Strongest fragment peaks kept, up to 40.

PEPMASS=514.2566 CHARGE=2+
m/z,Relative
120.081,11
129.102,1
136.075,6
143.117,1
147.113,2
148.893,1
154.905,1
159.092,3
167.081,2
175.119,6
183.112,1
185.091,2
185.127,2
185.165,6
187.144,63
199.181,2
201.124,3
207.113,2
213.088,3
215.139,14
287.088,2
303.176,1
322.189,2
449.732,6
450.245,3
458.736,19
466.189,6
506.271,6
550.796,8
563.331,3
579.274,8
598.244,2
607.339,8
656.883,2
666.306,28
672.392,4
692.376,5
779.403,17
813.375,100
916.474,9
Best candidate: TIFSLMC[Carbamidomethyl]R [99%]
Theoretical neutral mass: 1026.4991 Da | Precursor mass error: -0.4 ppm | Observed mass: 1026.499 Da | Order not fixed by the main ion series: T1-I2, M6-C7
Identified fragments: Imm-F 120.081, y(1) 175.119, int(SL-H2O) 183.112, a(2) 187.144, int(SL) 201.124, b(2) 215.139, y(3) 466.189, y(4) 579.274, y(5) 666.306, y(6) 813.375

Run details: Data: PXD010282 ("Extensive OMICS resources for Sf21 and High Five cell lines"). The study's record names Spodoptera frugiperda and Trichoplusia ni. Sample conditions: strain: High Five; material: cells; extract: tryptic peptides, high pH reversed-phase prefractionated; method: MaxQuant Andromeda peak list, HCD FTMS. Digestion was done with trypsin. Fragments with a clear isotope pattern were recalculated as singly charged ions.